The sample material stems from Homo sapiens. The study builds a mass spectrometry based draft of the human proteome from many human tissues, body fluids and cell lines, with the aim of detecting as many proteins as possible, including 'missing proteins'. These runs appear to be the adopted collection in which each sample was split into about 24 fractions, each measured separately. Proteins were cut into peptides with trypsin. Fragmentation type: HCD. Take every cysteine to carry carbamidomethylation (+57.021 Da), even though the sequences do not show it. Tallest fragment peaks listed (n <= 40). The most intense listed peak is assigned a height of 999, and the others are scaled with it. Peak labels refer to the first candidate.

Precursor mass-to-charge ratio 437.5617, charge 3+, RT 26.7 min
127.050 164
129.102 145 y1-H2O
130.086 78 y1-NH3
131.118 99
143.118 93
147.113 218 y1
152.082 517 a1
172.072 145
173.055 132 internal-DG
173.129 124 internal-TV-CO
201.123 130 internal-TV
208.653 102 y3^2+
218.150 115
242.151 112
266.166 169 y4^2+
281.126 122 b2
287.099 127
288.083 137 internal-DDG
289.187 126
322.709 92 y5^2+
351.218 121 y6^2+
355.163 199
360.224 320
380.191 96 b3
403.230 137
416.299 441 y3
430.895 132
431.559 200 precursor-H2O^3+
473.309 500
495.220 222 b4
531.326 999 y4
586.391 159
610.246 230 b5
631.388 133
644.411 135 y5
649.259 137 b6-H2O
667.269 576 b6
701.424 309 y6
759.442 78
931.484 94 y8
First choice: (+42.01)-HTVDDGLDIRK
Est. probability: 99%
Modified residues: acetylation on the N-terminus
Formula: C55H91N17O20
Theoretical neutral mass: 1309.6626 Da
Error: +0.5 ppm
Explained intensity: 68%
Backbone bonds with an ion: 8 of 10
From protein: Cullin-associated NEDD8-dissociated protein 1 (CAND1, Q86VP6)
Protein's organism: Homo sapiens